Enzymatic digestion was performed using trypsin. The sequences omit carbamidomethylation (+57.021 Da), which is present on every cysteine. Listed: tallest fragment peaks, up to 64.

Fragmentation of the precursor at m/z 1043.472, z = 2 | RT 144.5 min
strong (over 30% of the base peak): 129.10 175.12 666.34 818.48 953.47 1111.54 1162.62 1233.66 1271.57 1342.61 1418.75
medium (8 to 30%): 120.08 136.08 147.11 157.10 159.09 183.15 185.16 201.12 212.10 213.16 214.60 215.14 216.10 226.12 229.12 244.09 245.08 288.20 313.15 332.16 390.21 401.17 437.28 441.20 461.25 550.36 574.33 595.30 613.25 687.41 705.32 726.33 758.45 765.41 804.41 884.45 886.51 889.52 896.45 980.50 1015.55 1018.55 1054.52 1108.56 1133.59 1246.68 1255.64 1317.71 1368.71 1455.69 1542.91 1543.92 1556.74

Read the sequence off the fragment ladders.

The precursor at m/z 1043.472, charge 2+, has a neutral mass of 2084.929 Da.

y-ion ladder, read starting at the C-terminus, from H2O plus a proton (19.018):
y1 175.12: +156.10 = R
y2 288.20: +113.08 = L/I
y4 595.30: +307.10 = a gap, perhaps C(+57.02) + F
y5 666.34: +71.04 = A
y6 765.41: +99.07 = V
y7 896.45: +131.04 = M
y8 953.47: +57.02 = G
y9 1054.52: +101.05 = T
y10 1111.54: +57.02 = G
y11 1271.57: +160.03 = C(+57.02)
y12 1342.61: +71.04 = A
y13 1455.69: +113.08 = L/I
y14 1556.74: +101.05 = T
Remaining mass between the last y ion and MH+: 529.20 = an open gap

b series, N-terminal end first, starting from the mass of a proton (1.007):
b(n) 157.10: +156.09 = a gap, perhaps R, or G + V
b(n) 401.17: +244.07 = a gap, perhaps D + E, or M(+15.99) + P

Joining the ladders at b 401.17 and y 1556.74: 129.03 = E

That gives <gap 156.09><gap 244.07>ETLACGTGMVA<gap 307.10>LR; these steps do not settle the rest. Each L may be isoleucine.

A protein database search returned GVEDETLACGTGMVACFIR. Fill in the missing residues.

GV weighs 156.090, for the gap of 156.09.
ED weighs 244.070, for the gap of 244.07.
C(+57.02)F weighs 307.099, for the gap of 307.10.
Total: 2084.933 Da calculated, 2084.929 Da from the precursor.

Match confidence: 0.99
Marked peaks:
  120.08 immonium F
  129.10 a2
  157.10 b2
  175.12 y1
  201.12 internal VE-CO
  215.14 internal TL
  216.10 internal GTG
  229.12 internal VE
  245.08 internal ED
  288.20 y2
  401.17 b4
  595.30 y4
  613.25 b6-H2O
  666.34 y5
  726.33 b7-H2O
  765.41 y6
  896.45 y7
  953.47 y8
  1054.52 y9
  1111.54 y10
  1271.57 y11
  1342.61 y12
  1455.69 y13
  1556.74 y14